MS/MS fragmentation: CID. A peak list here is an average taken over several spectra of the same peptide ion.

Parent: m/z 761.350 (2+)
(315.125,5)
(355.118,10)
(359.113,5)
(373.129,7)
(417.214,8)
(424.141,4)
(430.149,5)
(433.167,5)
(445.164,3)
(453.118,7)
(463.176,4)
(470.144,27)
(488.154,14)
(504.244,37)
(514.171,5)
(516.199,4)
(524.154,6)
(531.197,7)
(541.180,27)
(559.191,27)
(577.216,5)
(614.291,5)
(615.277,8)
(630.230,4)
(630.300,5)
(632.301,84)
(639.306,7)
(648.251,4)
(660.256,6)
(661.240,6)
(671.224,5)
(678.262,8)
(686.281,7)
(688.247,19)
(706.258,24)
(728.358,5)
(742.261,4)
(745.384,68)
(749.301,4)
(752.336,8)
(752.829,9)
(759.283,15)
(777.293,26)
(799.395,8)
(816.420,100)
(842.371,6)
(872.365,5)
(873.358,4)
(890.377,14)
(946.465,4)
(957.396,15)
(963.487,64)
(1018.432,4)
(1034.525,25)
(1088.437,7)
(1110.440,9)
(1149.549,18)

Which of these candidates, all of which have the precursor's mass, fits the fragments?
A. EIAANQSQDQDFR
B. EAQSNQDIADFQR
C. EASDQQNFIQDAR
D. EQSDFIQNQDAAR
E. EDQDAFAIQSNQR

E, that is, EDQDAFAIQSNQR. Count of matched b and y ions: 2 for A, 1 for B, 1 for C, 0 for D and 16 for E.

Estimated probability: 99%
Interpreted peaks:
y7	816.420
y5	632.301
y6	745.384
y8	963.487
y4	504.244
b4-H2O	470.144
b5-H2O	541.180
b5	559.191
b7	777.293
y9	1034.525
b6	706.258
b6-H2O	688.247
y10	1149.549
b7-H2O	759.283
b8	890.377
b4	488.154
b3-H2O	355.118
precursor-NH3^2	752.829
y5-NH3	615.277
a6	678.262
precursor-H2O^2	752.336
y7-NH3	799.395
y3	417.214
a5	531.197
b10-NH3	1088.437
y11^2	639.306
b3	373.129
y11-H2O^2	630.300
int(DQDA)	430.149
y6-NH3	728.358
int(DQD)	359.113
y5-H2O	614.291
b8-H2O	872.365
int(QDA)	315.125
b8-NH3	873.358
a7	749.301
y8-NH3	946.465
b9	1018.432